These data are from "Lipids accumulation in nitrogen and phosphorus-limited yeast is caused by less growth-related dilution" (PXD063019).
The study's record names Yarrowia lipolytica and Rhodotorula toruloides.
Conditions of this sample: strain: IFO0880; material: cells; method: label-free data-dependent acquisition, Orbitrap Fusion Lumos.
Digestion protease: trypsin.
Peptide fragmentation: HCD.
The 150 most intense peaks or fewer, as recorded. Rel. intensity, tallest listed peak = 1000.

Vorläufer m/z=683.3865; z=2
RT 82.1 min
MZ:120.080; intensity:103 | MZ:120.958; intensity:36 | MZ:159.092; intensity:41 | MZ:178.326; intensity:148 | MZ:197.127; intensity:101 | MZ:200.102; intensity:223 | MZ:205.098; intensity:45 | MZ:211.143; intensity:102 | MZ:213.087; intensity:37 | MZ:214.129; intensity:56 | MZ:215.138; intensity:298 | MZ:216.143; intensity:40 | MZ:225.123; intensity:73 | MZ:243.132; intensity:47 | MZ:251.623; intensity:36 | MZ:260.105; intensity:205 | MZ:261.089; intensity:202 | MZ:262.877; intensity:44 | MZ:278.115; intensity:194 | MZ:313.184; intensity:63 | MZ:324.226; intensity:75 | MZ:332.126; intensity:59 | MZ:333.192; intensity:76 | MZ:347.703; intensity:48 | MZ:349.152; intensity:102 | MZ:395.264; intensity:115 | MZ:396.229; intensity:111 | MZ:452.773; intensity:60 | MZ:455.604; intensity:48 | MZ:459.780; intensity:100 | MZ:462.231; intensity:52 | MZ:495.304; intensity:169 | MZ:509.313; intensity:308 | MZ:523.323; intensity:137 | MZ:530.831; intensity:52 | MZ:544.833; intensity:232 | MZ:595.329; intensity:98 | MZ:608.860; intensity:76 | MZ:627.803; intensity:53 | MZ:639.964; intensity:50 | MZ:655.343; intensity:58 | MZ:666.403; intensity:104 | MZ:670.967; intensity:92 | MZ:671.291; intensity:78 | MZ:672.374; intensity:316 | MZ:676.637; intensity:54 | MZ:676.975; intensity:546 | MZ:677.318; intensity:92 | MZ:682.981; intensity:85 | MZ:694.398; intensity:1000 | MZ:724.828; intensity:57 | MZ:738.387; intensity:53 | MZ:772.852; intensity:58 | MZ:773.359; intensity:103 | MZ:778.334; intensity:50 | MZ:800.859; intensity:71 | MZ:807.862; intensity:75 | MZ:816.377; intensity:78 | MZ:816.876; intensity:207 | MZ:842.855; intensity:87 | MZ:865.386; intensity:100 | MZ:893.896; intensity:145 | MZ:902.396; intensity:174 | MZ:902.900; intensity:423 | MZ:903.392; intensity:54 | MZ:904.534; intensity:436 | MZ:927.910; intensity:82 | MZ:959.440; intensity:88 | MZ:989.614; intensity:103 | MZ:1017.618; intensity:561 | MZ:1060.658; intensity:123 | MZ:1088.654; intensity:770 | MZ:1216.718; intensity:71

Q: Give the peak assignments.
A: 278.12 (y2 +QM); 349.15 (y3 +A); 672.37 (y6 +PLL); 214.13 (b2 +GR); 595.33 (b6); 694.40 (b7 +V); 347.70 (b7^2+); 396.23 (b8^2+ +P); 904.53 (b9 +L); 452.77 (b9^2+); 1017.62 (b10 +L); 509.31 (b10^2+); 1088.65 (b11 +A); 544.83 (b11^2+); 1216.72 (b12 +Q); 608.86 (b12^2+); 260.11 (y2-H2O); 261.09 (y2-NH3); 332.13 (y3-NH3); 655.34 (y6-NH3); 666.40 (a7); 1060.66 (a11); 197.13 (internal-VP); 200.10 (internal-AQ); 211.14 (internal-PL); 313.18 (internal-LAQ); 324.23 (internal-PLL); 395.26 (internal-PLLA); 523.32 (internal-PLLAQ)

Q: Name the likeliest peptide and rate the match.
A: GRPGNLVPLLAQM (firm)

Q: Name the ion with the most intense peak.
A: The peak at m/z 694.398 is b7: the first 7 residues (GRPGNLV), charge 1+.

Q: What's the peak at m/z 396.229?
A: For m/z 396.229, the assignment is b8^2+: the first 8 residues (GRPGNLVP), charge 2+.

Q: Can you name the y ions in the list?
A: y2, y3 and y6.

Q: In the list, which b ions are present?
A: b2, b6, b7, b8, b9, b10, b11 and b12.